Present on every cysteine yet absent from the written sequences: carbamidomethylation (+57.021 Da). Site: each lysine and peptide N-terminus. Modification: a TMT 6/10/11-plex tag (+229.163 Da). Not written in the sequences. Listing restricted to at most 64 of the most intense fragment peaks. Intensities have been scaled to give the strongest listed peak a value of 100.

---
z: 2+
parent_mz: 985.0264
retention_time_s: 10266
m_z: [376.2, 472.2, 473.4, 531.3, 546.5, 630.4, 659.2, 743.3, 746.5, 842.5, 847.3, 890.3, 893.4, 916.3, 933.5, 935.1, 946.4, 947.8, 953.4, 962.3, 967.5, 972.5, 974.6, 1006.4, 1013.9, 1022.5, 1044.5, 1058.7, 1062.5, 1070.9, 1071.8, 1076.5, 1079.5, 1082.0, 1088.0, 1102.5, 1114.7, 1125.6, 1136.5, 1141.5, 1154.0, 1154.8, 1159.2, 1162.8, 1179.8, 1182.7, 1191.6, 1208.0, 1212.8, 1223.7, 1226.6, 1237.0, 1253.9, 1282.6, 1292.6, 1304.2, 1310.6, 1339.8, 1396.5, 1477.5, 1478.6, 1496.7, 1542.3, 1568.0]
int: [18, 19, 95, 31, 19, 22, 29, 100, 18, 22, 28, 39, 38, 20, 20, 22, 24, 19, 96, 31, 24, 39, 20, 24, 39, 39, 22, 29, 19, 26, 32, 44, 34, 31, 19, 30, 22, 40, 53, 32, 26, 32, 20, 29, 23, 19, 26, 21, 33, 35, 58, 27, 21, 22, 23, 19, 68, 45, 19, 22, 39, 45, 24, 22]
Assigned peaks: 376.2 (y1); 473.4 (y2); 659.2 (y3); 746.5 (y4); 893.4 (y5); 1022.5 (y6); 1079.5 (y7); 1226.6 (y8); 1339.8 (y9); 1568.0 (y11); 531.3 (b3); 630.4 (b4); 743.3 (b5); 890.3 (b6); 1076.5 (b8); 1223.7 (b9); 1310.6 (b10); 1496.7 (b11); 1062.5 (y7-17); 1292.6 (b10-18); 1478.6 (b11-18); 1282.6 (a10)
Plausible peptides:
1) GDEVIFGEFSWPK (very strong)
Modifications: only the fixed ones
Elemental formula: C88[13C]8H139N17[15N]2O25
Error: -0.8 ppm
Share of listed intensity explained: 43%
Bonds covered: 11 of 12
Order not shown by the fragments: G1-D2

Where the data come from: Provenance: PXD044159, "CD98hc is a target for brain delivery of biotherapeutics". This one is from Homo sapiens. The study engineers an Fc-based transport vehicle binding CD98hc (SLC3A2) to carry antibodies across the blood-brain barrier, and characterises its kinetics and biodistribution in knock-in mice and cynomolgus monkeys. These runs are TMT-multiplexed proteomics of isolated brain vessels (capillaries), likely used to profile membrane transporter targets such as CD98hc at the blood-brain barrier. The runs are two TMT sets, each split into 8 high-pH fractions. Proteolytic enzyme: trypsin. The measurements used Orbitrap Fusion as the mass spectrometer and CID for fragmentation. Fragments were measured at unit resolution, so match them within 0.5 m/z.